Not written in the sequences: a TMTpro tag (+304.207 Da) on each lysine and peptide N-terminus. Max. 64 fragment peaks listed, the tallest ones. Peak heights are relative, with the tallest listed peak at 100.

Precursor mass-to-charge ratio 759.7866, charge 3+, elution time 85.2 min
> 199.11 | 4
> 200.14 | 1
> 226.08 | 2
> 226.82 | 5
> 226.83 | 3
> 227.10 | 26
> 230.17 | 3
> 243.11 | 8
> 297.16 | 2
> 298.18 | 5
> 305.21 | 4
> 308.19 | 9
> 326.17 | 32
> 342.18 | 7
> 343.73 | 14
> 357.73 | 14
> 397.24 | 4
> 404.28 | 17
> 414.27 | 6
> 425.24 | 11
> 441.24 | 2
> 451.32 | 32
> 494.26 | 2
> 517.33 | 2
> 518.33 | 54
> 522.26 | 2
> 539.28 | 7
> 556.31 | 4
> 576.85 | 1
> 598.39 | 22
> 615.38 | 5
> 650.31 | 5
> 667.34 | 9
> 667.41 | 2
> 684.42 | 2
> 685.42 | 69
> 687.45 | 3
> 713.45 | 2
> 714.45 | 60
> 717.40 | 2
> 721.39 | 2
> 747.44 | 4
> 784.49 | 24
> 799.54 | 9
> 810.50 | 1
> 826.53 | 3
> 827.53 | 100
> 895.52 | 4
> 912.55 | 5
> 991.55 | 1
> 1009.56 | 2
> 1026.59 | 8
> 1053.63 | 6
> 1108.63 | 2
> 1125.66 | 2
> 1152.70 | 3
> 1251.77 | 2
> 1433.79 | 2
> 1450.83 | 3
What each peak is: 451.32 (y1), 598.39 (y2), 685.42 (y3), 784.49 (y4), 912.55 (y5), 1026.59 (y6), 1125.66 (y7), 1450.83 (y10), 404.28 (b1), 518.33 (b2), 615.38 (b3), 714.45 (b4), 827.53 (b5), 1053.63 (b7), 1152.70 (b8), 1251.77 (b9), 667.41 (y3-18), 895.52 (y5-17), 1009.56 (y6-17), 1108.63 (y7-17), 1433.79 (y10-17), 717.40 (y10-17^2), 810.50 (b5-17), 799.54 (a5), 199.11 (int. PE-28), 227.10 (int. PE), 243.11 (int. NQ), 326.17 (int. PEV), 342.18 (int. VNQ), 425.24 (int. PEVV), 441.24 (int. VVNQ), 539.28 (int. PEVVN), 667.34 (int. PEVVNQ), 305.21 (whole tag)
Hits:
  VNPVIPEVVNQVSFK: near certain, 99%
Mods: only the fixed ones
Calculated monoisotopic mass: 2276.3389 Da
Error: -0.4 ppm
Matched intensity: 85%
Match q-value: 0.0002
Order not fixed by the main ion series: P6-E7

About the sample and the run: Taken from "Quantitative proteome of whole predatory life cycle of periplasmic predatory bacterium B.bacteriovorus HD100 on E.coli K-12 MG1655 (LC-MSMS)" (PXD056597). The sample originates from Bdellovibrio bacteriovorus HD100. Sample details: strain: HD100 and K-12 MG1655; material: cell pellet; genotype: wild type; medium: Ca/HEPES buffer. Enzyme: trypsin. The mass spectrometer used for acquisition was Orbitrap Fusion Lumos.